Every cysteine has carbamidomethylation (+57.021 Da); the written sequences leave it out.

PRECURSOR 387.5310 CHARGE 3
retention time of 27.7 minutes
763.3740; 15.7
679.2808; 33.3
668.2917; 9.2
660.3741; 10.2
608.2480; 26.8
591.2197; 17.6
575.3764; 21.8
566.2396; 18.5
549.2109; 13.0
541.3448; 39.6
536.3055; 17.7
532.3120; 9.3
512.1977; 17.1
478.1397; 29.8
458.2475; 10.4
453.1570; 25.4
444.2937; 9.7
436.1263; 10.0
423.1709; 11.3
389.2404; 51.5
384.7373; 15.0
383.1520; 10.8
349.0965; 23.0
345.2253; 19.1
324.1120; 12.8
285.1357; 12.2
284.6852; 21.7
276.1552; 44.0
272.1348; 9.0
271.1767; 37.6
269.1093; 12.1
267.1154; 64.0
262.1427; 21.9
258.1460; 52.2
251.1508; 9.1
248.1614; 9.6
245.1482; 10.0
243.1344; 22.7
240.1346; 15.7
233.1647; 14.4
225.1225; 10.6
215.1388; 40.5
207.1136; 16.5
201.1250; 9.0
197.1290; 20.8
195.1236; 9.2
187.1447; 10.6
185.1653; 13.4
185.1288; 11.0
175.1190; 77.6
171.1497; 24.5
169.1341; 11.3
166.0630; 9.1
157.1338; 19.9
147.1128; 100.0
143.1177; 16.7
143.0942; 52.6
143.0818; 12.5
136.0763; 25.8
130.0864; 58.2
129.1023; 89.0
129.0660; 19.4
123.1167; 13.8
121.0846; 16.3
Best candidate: NMHELFLEK
Confidence: secure
Modifications: none
Chemical formula: C52H81N13O15S
Calculated monoisotopic mass: 1159.5696 Da
Precursor error: +1.4 ppm
Share of listed intensity explained: 32%
Backbone bonds with an ion: 7 of 8
Measured neutral mass: 1159.571 Da
Peptide ends: one end was not made by the enzyme
Annotation: 129.10: y(1)-H2O+ | 130.09: y(1)-NH3+ | 147.11: y(1)+ | 195.12: y(3)++ | 258.15: y(2)-H2O+ | 276.16: y(2)+ | 383.15: b(3)+ | 389.24: y(3)+ | 458.25: y(7)++ | 512.20: b(4)+ | 536.31: y(4)+ | 608.25: b(5)-NH3+

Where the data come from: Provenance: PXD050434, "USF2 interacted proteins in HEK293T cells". The sample was taken from Homo sapiens. Sample conditions: strain: HEK293T; material: cells; genotype: overexpression of GFP-USF2; treatment: GFP-Trap pull-down (bait GFP-USF2); extract: GFP-Trap eluate. The peptides result from digestion with trypsin. Spectra were recorded on Orbitrap Exploris 240 using HCD fragmentation.